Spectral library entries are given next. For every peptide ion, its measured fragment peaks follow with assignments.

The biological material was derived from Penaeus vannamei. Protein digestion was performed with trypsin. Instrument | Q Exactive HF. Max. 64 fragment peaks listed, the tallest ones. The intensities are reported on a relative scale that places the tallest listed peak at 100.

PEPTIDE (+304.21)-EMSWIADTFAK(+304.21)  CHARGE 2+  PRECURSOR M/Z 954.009
104.053 <7> <immonium M>
110.072 <39>
133.043 <7>
136.076 <25>
139.086 <14>
141.093 <19>
143.101 <29>
143.110 <10>
145.100 <39>
145.110 <14>
147.110 <18>
149.117 <10>
156.077 <8>
157.097 <12>
159.092 <16> <immonium W>
159.104 <8>
161.110 <10>
163.111 <19>
169.097 <11>
175.120 <12>
188.111 <9>
201.182 <100>
203.184 <22>
205.190 <16>
219.192 <71>
221.194 <16>
223.201 <11>
251.143 <7>
253.078 <16>
293.114 <8>
304.169 <6>
305.208 <32>
323.218 <14>
376.241 <6>
397.209 <9>
406.262 <7> <a1>
418.291 <33>
434.253 <76> <b1>
451.315 <56> <y1>
468.270 <10>
522.353 <16> <y2>
531.375 <16>
537.301 <8> <a2>
565.292 <28> <b2>
624.336 <7> <a3>
634.317 <11> <b3-H2O>
652.327 <30> <b3>
669.425 <7> <y3>
694.448 <6>
770.472 <20> <y4>
797.428 <9>
810.408 <14> <a4>
820.396 <14> <b4-H2O>
823.482 <16>
838.404 <26> <b4>
885.501 <8> <y5>
936.574 <9>
951.492 <23> <b5>
957.492 <10>
1022.530 <11> <b6>
1069.621 <8> <y7>
1137.554 <16> <b7>
1145.524 <20>
1602.804 <14>
Confidence in the match: firm, 99%

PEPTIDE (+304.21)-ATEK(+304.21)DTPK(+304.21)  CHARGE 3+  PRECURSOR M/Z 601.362
143.101 <19>
143.110 <9>
145.099 <27>
145.110 <11>
158.081 <3>
160.088 <4>
161.110 <9>
163.111 <19>
188.110 <3>
201.182 <100>
219.192 <79>
219.812 <4>
244.166 <3>
274.687 <6> <y2(2+)>
304.225 <3>
305.210 <15> <whole tag>
321.200 <3>
348.197 <4>
348.251 <3> <a1>
376.247 <29> <b1>
451.315 <20> <y1>
477.298 <5> <b2>
495.766 <3>
519.823 <7> <b4(2+)>
547.652 <4>
547.986 <5>
548.369 <42> <y2>
576.836 <5>
577.335 <38> <b5(2+)>
586.688 <10>
595.357 <7> <precursor-H2O(3+)>
598.877 <7> <y5(2+)>
606.337 <13> <b3>
618.857 <5> <b6-H2O(2+)>
627.859 <12> <b6(2+)>
640.352 <4>
649.420 <18> <y3>
712.392 <5>
713.920 <11> <y7(2+)>
718.415 <3>
727.423 <4>
740.432 <10>
748.943 <10>
749.438 <63>
764.444 <4> <y4>
783.438 <4>
791.951 <4>
792.446 <29>
820.484 <13>
821.483 <19>
829.485 <11>
829.999 <10>
830.488 <17>
849.458 <11>
932.501 <3>
935.478 <6>
1011.557 <4>
1122.629 <4>
1193.668 <13>
1279.685 <10>
1337.754 <6>
1353.765 <5>
1355.771 <7>
1440.819 <3>
Confidence in the match: firm, 99%

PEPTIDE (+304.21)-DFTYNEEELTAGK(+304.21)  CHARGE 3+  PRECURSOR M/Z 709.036
102.055 <31> <immonium E>
110.071 <22>
127.087 <11>
136.075 <34> <immonium Y>
141.093 <17>
143.101 <17>
145.099 <31>
147.110 <18>
155.081 <26>
156.076 <17>
157.097 <13>
158.080 <15>
159.076 <15>
159.104 <9>
160.087 <24>
163.111 <14>
173.092 <12>
175.119 <24>
197.128 <15>
201.182 <46>
203.183 <20>
205.190 <9>
212.103 <9>
219.192 <54>
221.193 <19>
241.082 <11>
244.092 <16>
253.079 <16>
256.128 <46>
259.092 <21>
274.139 <48>
305.207 <24>
313.150 <11>
323.218 <13>
331.160 <10>
418.293 <10>
419.246 <20>
420.238 <28> <b1>
451.314 <37> <y1>
508.337 <100> <y2>
537.753 <18>
566.320 <11>
567.304 <18> <b2>
579.373 <49> <y3>
650.337 <15> <b3-H2O>
668.352 <37> <b3>
673.343 <13>
680.423 <46> <y4>
681.345 <13>
691.383 <11>
718.884 <12>
774.388 <10>
793.503 <10> <y5>
813.408 <9> <b4-H2O>
831.418 <28> <b4>
883.401 <33>
945.455 <28> <b5>
1030.476 <9>
1074.507 <29> <b6>
1087.483 <16>
1144.513 <33>
1145.501 <15>
1203.546 <20> <b7>
1332.580 <30> <b8>
Confidence in the match: firm, 99%